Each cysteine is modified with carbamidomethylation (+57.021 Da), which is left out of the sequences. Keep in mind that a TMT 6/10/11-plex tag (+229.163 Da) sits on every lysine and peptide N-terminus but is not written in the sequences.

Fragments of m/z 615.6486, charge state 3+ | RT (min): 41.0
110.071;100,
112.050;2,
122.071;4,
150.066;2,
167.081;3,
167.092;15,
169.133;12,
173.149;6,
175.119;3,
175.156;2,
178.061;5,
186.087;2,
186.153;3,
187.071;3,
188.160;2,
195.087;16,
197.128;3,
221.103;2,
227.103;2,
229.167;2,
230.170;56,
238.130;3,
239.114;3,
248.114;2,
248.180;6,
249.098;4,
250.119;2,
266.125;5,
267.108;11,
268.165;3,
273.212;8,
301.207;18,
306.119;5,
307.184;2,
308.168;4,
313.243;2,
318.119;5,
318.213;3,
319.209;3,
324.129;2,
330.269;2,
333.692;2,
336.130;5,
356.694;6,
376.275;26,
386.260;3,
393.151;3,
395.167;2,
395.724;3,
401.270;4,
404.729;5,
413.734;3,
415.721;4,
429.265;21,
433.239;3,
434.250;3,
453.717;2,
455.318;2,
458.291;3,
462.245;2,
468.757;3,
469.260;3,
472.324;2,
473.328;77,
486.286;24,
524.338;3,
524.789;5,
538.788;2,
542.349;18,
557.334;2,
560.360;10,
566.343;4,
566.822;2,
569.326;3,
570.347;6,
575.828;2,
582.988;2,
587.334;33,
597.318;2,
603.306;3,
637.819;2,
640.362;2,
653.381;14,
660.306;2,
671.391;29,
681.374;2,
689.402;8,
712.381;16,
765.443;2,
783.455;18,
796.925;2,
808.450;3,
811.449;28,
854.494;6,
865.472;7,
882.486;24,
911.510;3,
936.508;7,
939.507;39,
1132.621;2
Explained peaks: immonium H = 110.071, y2 = 473.328, whole tag = 230.170, b8 = 939.507, y4-H3PO4 = 671.391, b6 = 811.449, y1 = 376.275, b3 = 486.286, b7 = 882.486, b2 = 429.265, a6 = 783.455, b1 = 301.207, y3-H3PO4 = 542.349, b5 = 712.381, GH internal = 195.087, GH-CO internal = 167.092, PV-CO internal = 169.133, HE internal = 267.108, a1 = 273.212, y7-H3PO4 = 936.508, a7 = 854.494, AGH internal = 266.125, y5-H3PO4(2+) = 404.729, GHE-H2O internal = 306.119, HE-H2O internal = 249.098, a2 = 401.270, b3-NH3 = 469.260, PV internal = 197.128, y7-H3PO4(2+) = 468.757, HE-CO internal = 239.114, a8 = 911.510, y6-H3PO4(2+) = 433.239, y5-H3PO4 = 808.450, GE internal = 187.071, a3 = 458.291, b10(2+) = 603.306, PVA internal = 268.165, PVAGH internal = 462.245, GHE internal = 324.129, y9-H3PO4(2+) = 566.822, b9(2+) = 538.788, b11-H3PO4(2+) = 637.819, AGHE internal = 395.167, prec-H3PO4(3+) = 582.988, y5(2+) = 453.717, y9-H3PO4 = 1132.621, b4-H2O = 597.318, y2-H2O = 455.318, EP internal = 227.103, QG internal = 186.087
Proposed sequence: AQGEPVAGHES[Phospho]PK [high]
PTMs: phosphorylation on S11 | Formula: C71[13C]8H128N19[15N]2O27P | Calculated mass: 1843.9235 Da | Mass error: +0.2 ppm | Backbone bonds with an ion: 11 of 12 | Protein: Protein transport protein Sec31A (SEC31A, O94979) | Residues: 789-801 | Taxon: Homo sapiens | Stretches of unproven order: E4-P5

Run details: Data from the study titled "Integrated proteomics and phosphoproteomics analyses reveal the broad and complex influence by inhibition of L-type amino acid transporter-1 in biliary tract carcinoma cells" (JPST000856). The biological material was derived from Homo sapiens. Conditions of this sample: strain: HuCCT1; material: biliary tract cancer cells; extract: IMAC phosphopeptide enrichment. enzyme=trypsin. The instrument was Q Exactive.